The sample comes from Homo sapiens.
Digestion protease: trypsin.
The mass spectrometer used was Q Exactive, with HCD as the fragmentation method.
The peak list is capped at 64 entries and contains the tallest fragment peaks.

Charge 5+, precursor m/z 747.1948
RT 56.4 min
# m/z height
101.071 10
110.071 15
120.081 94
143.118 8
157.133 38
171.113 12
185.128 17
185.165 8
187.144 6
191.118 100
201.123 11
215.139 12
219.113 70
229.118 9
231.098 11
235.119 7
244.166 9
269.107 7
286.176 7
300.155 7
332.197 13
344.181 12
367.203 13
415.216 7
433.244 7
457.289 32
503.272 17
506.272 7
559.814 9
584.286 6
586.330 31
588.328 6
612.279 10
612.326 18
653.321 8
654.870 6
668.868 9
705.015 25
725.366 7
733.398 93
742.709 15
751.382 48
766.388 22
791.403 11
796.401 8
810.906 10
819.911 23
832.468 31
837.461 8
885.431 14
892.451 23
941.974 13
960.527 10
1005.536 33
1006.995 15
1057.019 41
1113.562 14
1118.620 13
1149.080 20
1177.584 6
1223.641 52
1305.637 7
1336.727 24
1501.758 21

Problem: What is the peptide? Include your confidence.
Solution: AFLTGPHISLADLVAITELMHPVGAGC[Carbamidomethyl]QVFEGRPK - 99%

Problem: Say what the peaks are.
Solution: y2 (244.166), y4 (457.289), y5 (586.330), y6 (733.398), y6++ (367.203), y7 (832.468), y8 (960.527), y10 (1177.584), y12 (1305.637), y12++ (653.321), y14 (1501.758), y14++ (751.382), y15++ (819.911), y16++ (885.431), y17++ (941.974), y19++ (1057.019), y19+++ (705.015), y20++ (1113.562), y20+++ (742.709), y21++ (1149.080), y21+++ (766.388), b2 (219.113), b3 (332.197), b4 (433.244), b8 (837.461), b12 (1223.641), b12++ (612.326), b13 (1336.727), b13++ (668.868), y15-H2O++ (810.906), a2 (191.118), int. VA-CO (143.118), int. LA-CO (157.133), int. VA (171.113), int. LA (185.128), int. LT-CO (187.144), int. IS (201.123), int. LT (215.139), int. DL (229.118), int. TE (231.098), int. PH (235.119), int. MH (269.107), int. AIT (286.176), int. LAD (300.155), int. ITE (344.181), int. AITE (415.216), immonium Q (101.071), immonium H (110.071), immonium F (120.081)

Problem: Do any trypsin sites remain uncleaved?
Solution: Zero missed sites.